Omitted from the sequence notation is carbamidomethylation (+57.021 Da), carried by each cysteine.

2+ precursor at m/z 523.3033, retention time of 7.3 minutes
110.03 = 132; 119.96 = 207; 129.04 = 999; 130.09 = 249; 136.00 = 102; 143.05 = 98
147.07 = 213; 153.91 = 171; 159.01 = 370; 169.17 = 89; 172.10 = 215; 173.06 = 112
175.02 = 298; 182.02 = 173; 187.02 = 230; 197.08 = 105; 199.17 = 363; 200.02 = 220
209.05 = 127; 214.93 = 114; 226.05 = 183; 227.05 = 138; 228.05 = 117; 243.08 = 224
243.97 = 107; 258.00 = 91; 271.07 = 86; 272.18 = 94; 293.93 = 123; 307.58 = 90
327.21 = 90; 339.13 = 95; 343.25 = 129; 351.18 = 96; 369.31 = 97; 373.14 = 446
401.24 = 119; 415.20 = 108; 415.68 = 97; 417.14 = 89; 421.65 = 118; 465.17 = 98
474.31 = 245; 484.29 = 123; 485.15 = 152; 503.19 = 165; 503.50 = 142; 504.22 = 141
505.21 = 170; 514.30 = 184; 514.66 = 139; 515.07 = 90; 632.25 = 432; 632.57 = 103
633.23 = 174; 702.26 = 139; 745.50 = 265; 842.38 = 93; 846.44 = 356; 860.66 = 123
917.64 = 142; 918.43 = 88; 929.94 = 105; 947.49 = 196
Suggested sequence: QATIESLKR
Probability: 98%
Mods: none
Chemical formula: C44H80N14O15
Mass error: -0.7 ppm
Share of listed intensity explained: 25%
Bond coverage: 5 of 8
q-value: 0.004
Species: Homo sapiens
Residues whose order the peaks leave open: Q1-A2, S6-K8
Peak annotations:
* 172.10 = a2
* 175.02 = y1
* 182.02 = b2-H2O
* 200.02 = b2
* 373.14 = y6++
* 503.19 = y4
* 514.30 = precursor-H2O++
* 632.25 = y5
* 745.50 = y6
* 846.44 = y7

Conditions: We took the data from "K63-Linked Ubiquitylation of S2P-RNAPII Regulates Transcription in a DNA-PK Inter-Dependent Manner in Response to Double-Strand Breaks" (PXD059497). Species of origin: Homo sapiens. Conditions of this sample: strain: U2OS; material: cell lysate immunoprecipitate; treatment: neocarzinostatin; time: 2 h; antibody: control IgG; extract: immunoprecipitation, on-bead digestion. The sample was digested using trypsin. Tandem mass spectra were obtained on Orbitrap Fusion Lumos by means of HCD fragmentation. Fragment m/z values are accurate only to about 0.5.